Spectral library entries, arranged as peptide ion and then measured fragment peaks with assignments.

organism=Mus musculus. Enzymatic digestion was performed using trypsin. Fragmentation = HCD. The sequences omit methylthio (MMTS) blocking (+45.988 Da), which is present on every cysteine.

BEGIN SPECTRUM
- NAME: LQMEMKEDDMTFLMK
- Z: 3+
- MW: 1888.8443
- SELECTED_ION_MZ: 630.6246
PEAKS
87.100 | 0.116
101.071 | 0.070 <imm(Q)>
102.055 | 0.179 <imm(E)>
104.053 | 0.368 <imm(M)>
110.072 | 0.214
120.081 | 0.739 <imm(F)>
129.102 | 1.000 <y1-H2O>
130.086 | 0.242 <y1-NH3>
131.118 | 0.824
136.076 | 0.199
147.113 | 0.461 <y1>
159.091 | 0.146
167.081 | 0.150
173.128 | 0.193
175.119 | 0.125
185.164 | 0.381
201.123 | 0.115
208.097 | 0.129
225.123 | 0.370 <b2-NH3>
229.154 | 0.164
233.095 | 0.158 <int MT>
242.150 | 0.599 <b2>
260.142 | 0.217 <y2-H2O>
261.090 | 0.290 <int ME>
278.153 | 0.406 <y2>
303.291 | 0.346
303.312 | 0.073
391.236 | 0.174 <y3>
538.305 | 0.138 <y4>
586.924 | 0.133
639.353 | 0.150 <y5>
694.815 | 0.197 <y11^2+>
750.332 | 0.118 <y12-H2O^2+>
750.835 | 0.127 <y12-H2O^2+ 13C>
770.393 | 0.148 <y6>
824.857 | 0.277 <y13^2+>
880.374 | 0.192 <y14-NH3^2+>
1000.446 | 0.234 <y8>
1129.489 | 0.393 <y9>
1257.585 | 0.150 <y10>
END SPECTRUM
Certainty: confident, 99%

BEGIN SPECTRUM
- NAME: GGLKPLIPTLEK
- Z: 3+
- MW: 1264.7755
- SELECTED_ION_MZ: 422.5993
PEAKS
147.113 | 0.186 <y1>
171.113 | 0.074 <int GL>
175.119 | 0.059
181.097 | 0.096 <int PT-H2O>
183.149 | 0.062 <int PL-CO>
199.108 | 0.101 <int PT>
201.123 | 0.147
211.144 | 0.099 <int PL>
215.140 | 0.043 <int TL>
219.080 | 0.044
240.135 | 0.058
258.144 | 0.094 <y2-H2O>
269.689 | 0.066
276.156 | 0.113 <y2>
294.173 | 0.369 <y5^2+>
310.181 | 0.063
312.193 | 0.045 <int IPT>
324.230 | 0.042 <int PLI>
339.239 | 0.134 <int LKP>
346.933 | 0.044
389.239 | 0.152 <y3>
405.216 | 0.044
413.241 | 0.044
441.234 | 0.113 <int PTLE>
452.323 | 0.060 <int LKPL>
453.283 | 0.057 <b5>
459.244 | 0.053
473.291 | 0.046
490.287 | 0.209 <y4>
500.271 | 0.135
518.294 | 0.044
538.372 | 0.072 <a6>
566.366 | 1.000 <b6>
569.329 | 0.131 <y5-H2O>
587.340 | 0.686 <y5>
599.242 | 0.085
617.364 | 0.065
619.356 | 0.074
673.410 | 0.044
679.451 | 0.124 <b7>
END SPECTRUM
Certainty: confident, 99%